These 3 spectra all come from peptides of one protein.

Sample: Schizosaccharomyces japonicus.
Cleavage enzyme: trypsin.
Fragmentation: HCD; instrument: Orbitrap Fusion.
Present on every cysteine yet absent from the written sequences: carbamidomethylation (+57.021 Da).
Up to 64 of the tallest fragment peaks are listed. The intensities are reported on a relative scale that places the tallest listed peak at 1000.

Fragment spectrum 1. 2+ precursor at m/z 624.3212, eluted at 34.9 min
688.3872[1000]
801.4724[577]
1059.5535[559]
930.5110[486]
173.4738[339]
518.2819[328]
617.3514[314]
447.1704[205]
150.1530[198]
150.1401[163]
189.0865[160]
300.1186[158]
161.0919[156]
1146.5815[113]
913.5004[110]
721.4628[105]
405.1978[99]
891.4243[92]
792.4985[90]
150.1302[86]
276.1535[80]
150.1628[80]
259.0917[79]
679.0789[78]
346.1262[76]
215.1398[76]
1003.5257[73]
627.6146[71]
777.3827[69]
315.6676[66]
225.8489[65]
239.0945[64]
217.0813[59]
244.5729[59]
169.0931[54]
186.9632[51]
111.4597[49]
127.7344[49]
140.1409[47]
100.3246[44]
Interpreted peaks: y2 = 276.1535 | y3 = 405.1978 | y4 = 518.2819 | y5 = 617.3514 | y6 = 688.3872 | y7 = 801.4724 | y8 = 930.5110 | y9 = 1059.5535 | y10 = 1146.5815 | b2 = 189.0865 | b4 = 447.1704 | b3-H2O = 300.1186 | a2 = 161.0919 | int SE = 217.0813 | int EE = 259.0917 | int SEE = 346.1262
Top candidate: TSEEIAVLEEK
Chance of being right: 99%

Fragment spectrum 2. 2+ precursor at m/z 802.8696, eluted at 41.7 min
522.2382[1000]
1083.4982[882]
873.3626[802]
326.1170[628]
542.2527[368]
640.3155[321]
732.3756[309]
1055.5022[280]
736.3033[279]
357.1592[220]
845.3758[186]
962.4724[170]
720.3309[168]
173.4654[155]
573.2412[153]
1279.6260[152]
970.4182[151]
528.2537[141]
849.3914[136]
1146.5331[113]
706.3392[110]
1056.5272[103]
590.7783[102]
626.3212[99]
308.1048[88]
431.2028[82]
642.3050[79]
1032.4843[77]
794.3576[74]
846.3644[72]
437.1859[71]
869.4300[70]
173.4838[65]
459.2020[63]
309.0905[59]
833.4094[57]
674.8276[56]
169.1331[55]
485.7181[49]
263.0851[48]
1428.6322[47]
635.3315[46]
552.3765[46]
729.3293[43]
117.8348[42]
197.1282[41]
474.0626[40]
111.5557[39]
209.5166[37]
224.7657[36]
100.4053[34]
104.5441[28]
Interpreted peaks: y2 = 326.1170 | y4 = 522.2382 | y5 = 635.3315 | y6 = 732.3756 | y7 = 869.4300 | y8 = 1032.4843 | y9 = 1146.5331 | y10++ = 642.3050 | b4 = 459.2020 | b5 = 573.2412 | b6 = 736.3033 | b7 = 873.3626 | b7++ = 437.1859 | b8 = 970.4182 | b8++ = 485.7181 | b9 = 1083.4982 | b9++ = 542.2527 | b10++ = 590.7783 | b11 = 1279.6260 | b11++ = 640.3155 | b12++ = 720.3309 | y2-H2O = 308.1048 | a4 = 431.2028 | a9 = 1055.5022 | prec-NH3++ = 794.3576 | int PV-CO = 169.1331 | int PV = 197.1282 | int PVC = 357.1592
Top candidate: YSAHNYHPLPVCF
Chance of being right: 99%

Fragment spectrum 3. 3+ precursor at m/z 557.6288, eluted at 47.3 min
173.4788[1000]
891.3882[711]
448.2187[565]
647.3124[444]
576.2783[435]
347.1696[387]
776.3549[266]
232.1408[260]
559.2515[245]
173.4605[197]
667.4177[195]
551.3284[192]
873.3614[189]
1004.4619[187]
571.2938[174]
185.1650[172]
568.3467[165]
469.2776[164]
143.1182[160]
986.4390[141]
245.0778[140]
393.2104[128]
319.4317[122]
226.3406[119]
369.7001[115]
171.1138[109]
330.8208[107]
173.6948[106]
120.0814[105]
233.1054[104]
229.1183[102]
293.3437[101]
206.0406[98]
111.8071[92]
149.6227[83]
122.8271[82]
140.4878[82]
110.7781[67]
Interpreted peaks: y2 = 232.1408 | y3 = 347.1696 | y4 = 448.2187 | y5 = 576.2783 | y6 = 647.3124 | y7 = 776.3549 | y8 = 891.3882 | y9 = 1004.4619 | b2 = 171.1138 | b5 = 469.2776 | b6 = 568.3467 | b7 = 667.4177 | y5-NH3 = 559.2515 | y8-H2O = 873.3614 | b6-NH3 = 551.3284 | a2 = 143.1182 | int ID = 229.1183 | int DE = 245.0778
Top candidate: GLLNAVVIDEAQTN[Deamidated]GR
Chance of being right: 99%

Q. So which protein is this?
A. Ornithine aminotransferase (car2, B6JVS7).

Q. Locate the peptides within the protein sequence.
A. TSEEIAVLEEK (9-19), YSAHNYHPLPVCF (20-32), GLLNAVVIDEAQTNGR (355-370).

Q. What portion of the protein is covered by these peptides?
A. 40 of the 435 residues, or 9%.